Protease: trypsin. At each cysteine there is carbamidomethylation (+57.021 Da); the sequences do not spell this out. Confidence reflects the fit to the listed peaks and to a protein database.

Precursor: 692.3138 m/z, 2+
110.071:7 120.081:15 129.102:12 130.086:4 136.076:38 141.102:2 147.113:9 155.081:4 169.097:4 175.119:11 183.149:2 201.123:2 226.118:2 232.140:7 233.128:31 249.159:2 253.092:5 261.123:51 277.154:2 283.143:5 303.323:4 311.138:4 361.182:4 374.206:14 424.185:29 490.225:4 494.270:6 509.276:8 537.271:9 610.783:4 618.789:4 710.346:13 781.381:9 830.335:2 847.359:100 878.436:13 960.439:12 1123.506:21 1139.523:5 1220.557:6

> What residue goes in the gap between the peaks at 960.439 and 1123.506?
The difference is 163.067, which corresponds to tyrosine (Y), residue mass 163.063.

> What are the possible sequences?
YPYLPMEEEGR (firm)

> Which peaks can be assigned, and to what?
y_7 847.359, b_2 261.123, imm. Y 136.076, a_2 233.128, b_3 424.185, y_9 1123.506, PYL internal 374.206, y_8 960.439, y_1 175.119, b_4 537.271, a_4 509.276, y_2 232.140, y_10 1220.557, y_10++ 610.783, y_4 490.225, y_3 361.182, YL-CO internal 249.159, y_7-NH3 830.335, YL internal 277.154

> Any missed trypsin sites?
Zero.

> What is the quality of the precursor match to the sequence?
Taking 692.3161 as the calculated m/z, the error equals -3.3 ppm.

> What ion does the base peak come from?
m/z 847.359: y_7, the last 7 residues (PMEEEGR), charge 1+.